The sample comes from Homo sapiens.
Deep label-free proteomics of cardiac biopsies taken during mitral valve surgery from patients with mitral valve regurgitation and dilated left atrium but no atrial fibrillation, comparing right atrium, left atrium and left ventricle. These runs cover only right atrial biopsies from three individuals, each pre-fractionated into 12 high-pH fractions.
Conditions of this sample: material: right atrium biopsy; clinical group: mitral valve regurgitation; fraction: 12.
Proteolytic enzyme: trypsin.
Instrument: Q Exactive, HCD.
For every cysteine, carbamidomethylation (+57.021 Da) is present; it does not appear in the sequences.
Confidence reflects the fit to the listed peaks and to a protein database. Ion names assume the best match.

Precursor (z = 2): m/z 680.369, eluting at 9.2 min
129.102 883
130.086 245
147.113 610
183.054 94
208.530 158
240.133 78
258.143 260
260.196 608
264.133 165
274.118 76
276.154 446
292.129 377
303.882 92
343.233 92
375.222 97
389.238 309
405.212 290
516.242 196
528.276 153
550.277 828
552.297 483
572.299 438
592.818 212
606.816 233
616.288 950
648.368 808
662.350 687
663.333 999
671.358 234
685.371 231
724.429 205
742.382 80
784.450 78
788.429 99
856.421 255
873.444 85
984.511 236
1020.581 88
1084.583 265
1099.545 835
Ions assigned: 147.113 = y1 | 276.154 = y2 | 572.299 = y5 | 784.450 = y7 | 788.429 = b7 | 1084.583 = b10 | 129.102 = y1-H2O | 130.086 = y1-NH3 | 258.143 = y2-H2O | 724.429 = b7-CH4SO | 1020.581 = b10-CH4SO | 648.368 = p-CH4SO++ | 671.358 = p-H2O++
Suggested sequence: KM(ox)GDKVLPAQEK - fairly confident
Mods: oxidation on M2 | Formula: C58H102N16O19S | Monoisotopic mass: 1358.7228 Da | Bonds covered: 4 of 11 | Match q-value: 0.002 | Source protein: Leiomodin-1 (LMOD1, P29536) | Protein positions: 561-572 | Taxon: Homo sapiens | Residues the ladder does not order: K1-K5, V6-L7, P8-Q10